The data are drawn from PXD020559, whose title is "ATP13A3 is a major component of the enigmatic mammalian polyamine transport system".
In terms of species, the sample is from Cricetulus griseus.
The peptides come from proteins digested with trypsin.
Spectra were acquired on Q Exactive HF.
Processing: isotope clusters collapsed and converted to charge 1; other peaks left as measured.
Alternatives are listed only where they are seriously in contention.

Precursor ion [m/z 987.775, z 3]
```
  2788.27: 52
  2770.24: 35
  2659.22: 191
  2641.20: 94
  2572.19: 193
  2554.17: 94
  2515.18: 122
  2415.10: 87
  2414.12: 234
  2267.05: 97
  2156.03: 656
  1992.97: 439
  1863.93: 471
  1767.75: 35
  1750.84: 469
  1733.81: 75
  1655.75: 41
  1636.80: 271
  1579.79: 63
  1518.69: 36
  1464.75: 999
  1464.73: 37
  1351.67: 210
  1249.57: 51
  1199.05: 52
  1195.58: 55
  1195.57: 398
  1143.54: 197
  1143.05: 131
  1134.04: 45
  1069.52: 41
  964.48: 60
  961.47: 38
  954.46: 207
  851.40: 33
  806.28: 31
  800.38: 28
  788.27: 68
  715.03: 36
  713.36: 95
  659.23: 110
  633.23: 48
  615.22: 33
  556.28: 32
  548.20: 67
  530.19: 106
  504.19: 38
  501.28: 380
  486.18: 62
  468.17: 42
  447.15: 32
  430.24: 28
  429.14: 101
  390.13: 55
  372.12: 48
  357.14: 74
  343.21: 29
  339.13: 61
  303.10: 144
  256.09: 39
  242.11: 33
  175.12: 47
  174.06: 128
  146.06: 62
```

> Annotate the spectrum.
175.12 is y1+; 343.21 is y3+; 430.24 is y4+; 501.28 is y5+; 713.36 is y7+; 800.38 is y8+; 954.46 is y10+; 1195.57 is y13+; 1351.67 is y14+; 1464.75 is y15+; 1579.79 is y16+; 1636.80 is y17+; 1750.84 is y18+; 1863.93 is y19+; 1992.97 is y20+; 2156.03 is y21+; 2414.12 is y23+; 2515.18 is y24+; 2572.19 is y25+; 2659.22 is y26+; 2788.27 is y27+; 174.06 is b1+; 303.10 is b2+; 390.13 is b3+; 447.15 is b4+; 548.20 is b5+; 806.28 is b7+; 1733.81 is y18-NH3+; 1069.52 is y21-H2O++; 2267.05 is y22-H2O+; 1134.04 is y22-H2O++; 1199.05 is y23-NH3++; 1249.57 is y24-NH3++; 2554.17 is y25-H2O+; 2641.20 is y26-H2O+; 2770.24 is y27-H2O+; 372.12 is b3-H2O+; 429.14 is b4-H2O+; 530.19 is b5-H2O+; 659.23 is b6-H2O+; 788.27 is b7-H2O+; 146.06 is a1+; 242.11 is PGS internal; 357.14 is GSPD internal

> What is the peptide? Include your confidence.
  [Acetyl]-MESGTEEYELNGDLRPGSPGSPDASPAR	99%

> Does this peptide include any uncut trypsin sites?
No, none.

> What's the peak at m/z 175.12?
m/z 175.12 is assigned as y1+, that is, the last residue (R), charge 1+.